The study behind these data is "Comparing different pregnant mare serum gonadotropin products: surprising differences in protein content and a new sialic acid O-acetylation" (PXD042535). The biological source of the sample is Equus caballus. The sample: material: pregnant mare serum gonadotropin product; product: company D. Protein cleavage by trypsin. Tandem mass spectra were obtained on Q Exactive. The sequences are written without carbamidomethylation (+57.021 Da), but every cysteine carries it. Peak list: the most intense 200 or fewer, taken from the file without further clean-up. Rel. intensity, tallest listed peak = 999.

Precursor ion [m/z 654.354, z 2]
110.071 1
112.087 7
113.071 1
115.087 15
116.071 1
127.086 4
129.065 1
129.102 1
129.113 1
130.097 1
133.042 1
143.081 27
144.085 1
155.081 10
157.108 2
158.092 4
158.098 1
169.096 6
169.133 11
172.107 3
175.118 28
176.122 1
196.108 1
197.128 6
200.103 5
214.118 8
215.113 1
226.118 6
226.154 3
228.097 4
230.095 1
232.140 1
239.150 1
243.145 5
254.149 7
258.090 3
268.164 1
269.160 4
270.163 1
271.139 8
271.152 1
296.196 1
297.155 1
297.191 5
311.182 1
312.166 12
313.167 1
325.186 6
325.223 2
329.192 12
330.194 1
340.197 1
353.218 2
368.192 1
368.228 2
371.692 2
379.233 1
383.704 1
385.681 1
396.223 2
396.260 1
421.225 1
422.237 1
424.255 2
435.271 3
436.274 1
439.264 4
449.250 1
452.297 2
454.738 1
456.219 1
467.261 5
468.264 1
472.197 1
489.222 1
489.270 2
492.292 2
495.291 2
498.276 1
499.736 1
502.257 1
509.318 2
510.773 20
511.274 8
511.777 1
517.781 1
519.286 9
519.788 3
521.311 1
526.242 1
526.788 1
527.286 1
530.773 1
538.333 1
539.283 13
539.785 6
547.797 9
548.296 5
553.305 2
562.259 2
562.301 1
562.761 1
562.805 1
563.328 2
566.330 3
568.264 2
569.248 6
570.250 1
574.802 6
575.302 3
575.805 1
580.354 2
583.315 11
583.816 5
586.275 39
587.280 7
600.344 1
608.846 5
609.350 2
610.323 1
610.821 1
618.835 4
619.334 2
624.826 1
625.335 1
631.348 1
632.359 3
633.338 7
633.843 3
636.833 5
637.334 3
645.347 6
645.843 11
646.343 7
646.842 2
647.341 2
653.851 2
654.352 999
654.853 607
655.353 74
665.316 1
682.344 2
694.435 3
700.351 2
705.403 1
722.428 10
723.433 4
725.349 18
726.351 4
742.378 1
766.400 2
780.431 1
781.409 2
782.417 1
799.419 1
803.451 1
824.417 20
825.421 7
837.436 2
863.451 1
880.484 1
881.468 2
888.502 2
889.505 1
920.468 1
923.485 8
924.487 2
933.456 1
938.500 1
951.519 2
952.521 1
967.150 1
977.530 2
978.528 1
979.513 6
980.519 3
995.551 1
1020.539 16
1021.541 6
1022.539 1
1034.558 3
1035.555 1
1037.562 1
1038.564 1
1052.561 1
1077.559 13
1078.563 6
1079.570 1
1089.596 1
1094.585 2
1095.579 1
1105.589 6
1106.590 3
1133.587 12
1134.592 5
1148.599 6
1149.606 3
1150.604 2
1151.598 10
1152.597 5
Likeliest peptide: AAAGPVVRPCPGR, secure, 99%
PTMs: only the fixed ones
Molecular formula: C55H94N20O15S
Monoisotopic mass: 1306.6928 Da
Cleavages seen: 12 of 12
Protein: Alpha-2-HS-glycoprotein (AHSG, A0A5F5Q0V8)
Protein's organism: Equus caballus
Fragment matches: {"112.087": "R-17 immonium", "115.087": "a2", "127.086": "GP-28 internal", "129.065": "AG internal", "129.113": "R immonium", "133.042": "C(cam) immonium", "143.081": "b2", "144.085": "b2 isotope", "155.081": "GP internal", "157.108": "y1-18", "158.092": "y1-17", "169.133": "PV-28 internal", "175.118": "y1", "176.122": "y1 isotope", "196.108": "b3-18", "197.128": "PV internal", "200.103": "AAG internal", "214.118": "b3", "215.113": "y2-17", "226.118": "AGP internal", "230.095": "PC-28 internal", "232.140": "y2", "243.145": "a4", "254.149": "GPV internal", "258.090": "PC internal", "271.139": "b4", "296.196": "PVV internal", "297.155": "AAGP internal", "311.182": "y3-18", "312.166": "y3-17", "313.167": "y3-17 isotope", "325.186": "AGPV internal", "329.192": "y3", "330.194": "y3 isotope", "340.197": "a5", "353.218": "GPVV internal", "368.192": "b5", "371.692": "y6(2+)", "421.225": "y7(2+)", "439.264": "a6", "449.250": "b6-18", "452.297": "PVVR internal", "467.261": "b6", "468.264": "b6 isotope", "472.197": "y4-17", "489.222": "y4", "510.773": "y9-17(2+)", "511.274": "y9-17(2+) isotope", "511.777": "y9-17(2+) 2nd isotope", "519.286": "y9(2+)", "519.788": "y9(2+) isotope", "538.333": "a7", "539.283": "y10-17(2+)", "539.785": "y10-17(2+) isotope", "547.797": "y10(2+)", "548.296": "y10(2+) isotope", "566.330": "b7", "569.248": "y5-17", "570.250": "y5-17 isotope", "574.802": "y11-17(2+)", "575.302": "y11-17(2+) isotope", "575.805": "y11-17(2+) 2nd isotope", "583.315": "y11(2+)", "583.816": "y11(2+) isotope", "586.275": "y5", "587.280": "y5 isotope", "610.323": "y12-17(2+)", "610.821": "y12-17(2+) isotope", "618.835": "y12(2+)", "619.334": "y12(2+) isotope", "645.347": "prec-18(2+)", "645.843": "prec-17(2+)", "646.343": "prec-17(2+) isotope", "646.842": "prec-17(2+) 2nd isotope", "647.341": "prec-17(2+) 3rd isotope", "654.352": "prec(2+)", "654.853": "prec(2+) isotope", "655.353": "prec(2+) 2nd isotope", "694.435": "a8", "705.403": "b8-17", "722.428": "b8", "723.433": "b8 isotope", "725.349": "y6-17", "726.351": "y6-17 isotope", "742.378": "y6", "824.417": "y7-17", "825.421": "y7-17 isotope", "923.485": "y8-17", "924.487": "y8-17 isotope", "951.519": "a10", "952.521": "a10 isotope", "979.513": "b10", "980.519": "b10 isotope", "1020.539": "y9-17", "1021.541": "y9-17 isotope", "1022.539": "y9-17 2nd isotope", "1037.562": "y9", "1038.564": "y9 isotope", "1077.559": "y10-17", "1078.563": "y10-17 isotope", "1079.570": "y10-17 2nd isotope", "1094.585": "y10", "1095.579": "y10 isotope", "1105.589": "a12", "1106.590": "a12 isotope", "1133.587": "b12", "1134.592": "b12 isotope", "1148.599": "y11-17", "1149.606": "y11-17 isotope", "1150.604": "y11-17 2nd isotope"}